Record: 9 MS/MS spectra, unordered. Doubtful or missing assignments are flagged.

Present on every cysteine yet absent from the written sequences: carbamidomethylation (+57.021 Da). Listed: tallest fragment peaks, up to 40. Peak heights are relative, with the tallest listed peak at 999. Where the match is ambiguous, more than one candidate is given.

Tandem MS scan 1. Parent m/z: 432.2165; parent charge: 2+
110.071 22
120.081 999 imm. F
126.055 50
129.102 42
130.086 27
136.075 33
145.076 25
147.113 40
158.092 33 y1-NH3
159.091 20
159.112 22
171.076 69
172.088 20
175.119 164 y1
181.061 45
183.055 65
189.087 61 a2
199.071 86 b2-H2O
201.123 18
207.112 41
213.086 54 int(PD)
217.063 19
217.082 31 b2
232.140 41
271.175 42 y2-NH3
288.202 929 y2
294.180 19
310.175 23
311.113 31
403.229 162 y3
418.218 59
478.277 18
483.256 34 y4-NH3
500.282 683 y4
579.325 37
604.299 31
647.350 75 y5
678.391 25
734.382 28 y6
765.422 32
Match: ESFPDLR (confidence 0.95)

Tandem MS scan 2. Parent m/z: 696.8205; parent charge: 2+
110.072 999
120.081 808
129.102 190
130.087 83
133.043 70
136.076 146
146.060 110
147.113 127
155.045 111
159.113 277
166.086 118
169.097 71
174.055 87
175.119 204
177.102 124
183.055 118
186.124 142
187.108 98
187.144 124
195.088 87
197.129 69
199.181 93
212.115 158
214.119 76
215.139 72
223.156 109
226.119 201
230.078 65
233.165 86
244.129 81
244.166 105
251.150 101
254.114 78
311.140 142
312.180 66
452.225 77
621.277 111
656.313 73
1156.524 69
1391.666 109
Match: unknown

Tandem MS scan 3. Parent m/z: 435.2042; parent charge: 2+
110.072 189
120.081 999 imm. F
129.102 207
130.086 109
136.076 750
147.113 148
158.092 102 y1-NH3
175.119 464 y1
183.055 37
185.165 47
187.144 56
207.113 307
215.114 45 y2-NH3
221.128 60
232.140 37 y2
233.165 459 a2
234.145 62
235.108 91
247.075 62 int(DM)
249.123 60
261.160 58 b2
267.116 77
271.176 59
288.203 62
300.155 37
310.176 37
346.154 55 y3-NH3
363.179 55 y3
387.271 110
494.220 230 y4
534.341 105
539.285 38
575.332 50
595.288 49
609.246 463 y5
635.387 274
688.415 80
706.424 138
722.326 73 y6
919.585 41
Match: FIDMMGR (confidence 0.98)

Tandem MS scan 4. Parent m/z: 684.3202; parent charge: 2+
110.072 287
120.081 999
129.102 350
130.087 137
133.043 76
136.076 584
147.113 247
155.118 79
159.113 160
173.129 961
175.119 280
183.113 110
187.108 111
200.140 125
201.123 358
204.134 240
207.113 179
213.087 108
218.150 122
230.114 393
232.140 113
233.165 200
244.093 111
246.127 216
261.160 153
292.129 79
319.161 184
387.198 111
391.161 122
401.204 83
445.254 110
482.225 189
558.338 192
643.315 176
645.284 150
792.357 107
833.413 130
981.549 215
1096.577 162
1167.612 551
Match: no confident match

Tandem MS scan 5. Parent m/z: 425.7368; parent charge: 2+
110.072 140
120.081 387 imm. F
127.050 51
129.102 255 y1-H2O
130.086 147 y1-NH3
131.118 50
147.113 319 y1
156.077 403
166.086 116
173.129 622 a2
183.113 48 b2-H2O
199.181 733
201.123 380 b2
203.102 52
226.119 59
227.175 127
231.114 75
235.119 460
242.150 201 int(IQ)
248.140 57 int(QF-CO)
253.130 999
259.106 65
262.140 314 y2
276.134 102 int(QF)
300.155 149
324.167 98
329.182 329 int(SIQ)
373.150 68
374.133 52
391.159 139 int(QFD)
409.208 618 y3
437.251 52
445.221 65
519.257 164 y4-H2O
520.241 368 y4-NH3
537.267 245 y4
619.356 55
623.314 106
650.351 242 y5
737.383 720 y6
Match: ISIQFDK (confidence 0.98)

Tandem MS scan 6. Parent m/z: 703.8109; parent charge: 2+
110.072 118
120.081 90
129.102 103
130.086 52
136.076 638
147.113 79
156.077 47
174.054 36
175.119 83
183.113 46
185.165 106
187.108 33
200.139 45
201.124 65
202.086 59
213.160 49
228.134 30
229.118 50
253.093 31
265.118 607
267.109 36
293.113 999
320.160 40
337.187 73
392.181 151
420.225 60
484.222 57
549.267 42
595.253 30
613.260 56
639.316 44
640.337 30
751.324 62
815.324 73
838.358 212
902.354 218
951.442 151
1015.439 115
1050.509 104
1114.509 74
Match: no peptide assigned

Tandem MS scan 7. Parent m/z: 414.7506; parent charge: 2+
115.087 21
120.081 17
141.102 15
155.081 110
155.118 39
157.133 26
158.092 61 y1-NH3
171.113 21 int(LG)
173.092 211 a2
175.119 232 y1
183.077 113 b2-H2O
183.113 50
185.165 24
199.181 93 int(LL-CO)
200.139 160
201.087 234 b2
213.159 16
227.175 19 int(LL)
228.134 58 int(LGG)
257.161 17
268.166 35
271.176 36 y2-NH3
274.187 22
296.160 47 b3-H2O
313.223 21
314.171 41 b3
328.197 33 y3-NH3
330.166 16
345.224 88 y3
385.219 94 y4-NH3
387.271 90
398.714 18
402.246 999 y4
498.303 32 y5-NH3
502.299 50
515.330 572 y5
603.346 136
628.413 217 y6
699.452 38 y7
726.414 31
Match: EALLGGLR (confidence 0.95)

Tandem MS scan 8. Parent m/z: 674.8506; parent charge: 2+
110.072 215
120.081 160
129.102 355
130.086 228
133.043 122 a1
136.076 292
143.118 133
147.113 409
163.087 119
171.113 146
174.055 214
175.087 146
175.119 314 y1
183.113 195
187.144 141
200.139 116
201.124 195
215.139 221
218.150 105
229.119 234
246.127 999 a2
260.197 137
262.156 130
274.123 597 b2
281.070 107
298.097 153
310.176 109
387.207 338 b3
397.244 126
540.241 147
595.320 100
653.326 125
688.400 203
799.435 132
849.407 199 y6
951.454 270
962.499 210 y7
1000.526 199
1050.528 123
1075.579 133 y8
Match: CLIILLQCCR (confidence 0.50)

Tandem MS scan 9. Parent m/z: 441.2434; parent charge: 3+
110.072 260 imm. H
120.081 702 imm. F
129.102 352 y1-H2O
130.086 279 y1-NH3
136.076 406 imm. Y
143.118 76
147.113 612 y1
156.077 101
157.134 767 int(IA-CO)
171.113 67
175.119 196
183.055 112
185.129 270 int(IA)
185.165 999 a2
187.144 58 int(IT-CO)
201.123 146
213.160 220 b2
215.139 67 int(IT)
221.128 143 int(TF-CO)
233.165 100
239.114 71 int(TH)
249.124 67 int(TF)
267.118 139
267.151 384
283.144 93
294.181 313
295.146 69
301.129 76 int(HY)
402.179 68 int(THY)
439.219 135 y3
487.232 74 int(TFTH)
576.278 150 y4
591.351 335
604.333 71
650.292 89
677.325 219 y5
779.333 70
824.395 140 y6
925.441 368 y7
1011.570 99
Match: VIAITFTHYEK (confidence 0.99)

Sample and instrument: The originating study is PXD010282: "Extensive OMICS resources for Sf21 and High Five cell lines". Organisms in this study: Spodoptera frugiperda and Trichoplusia ni. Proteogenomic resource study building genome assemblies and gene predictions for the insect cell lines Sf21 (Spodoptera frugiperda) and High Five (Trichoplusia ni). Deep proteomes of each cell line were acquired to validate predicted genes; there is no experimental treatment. Proteolytic enzyme: trypsin. Fragment m/z values are singly charged equivalents where a charge could be assigned, and as recorded otherwise.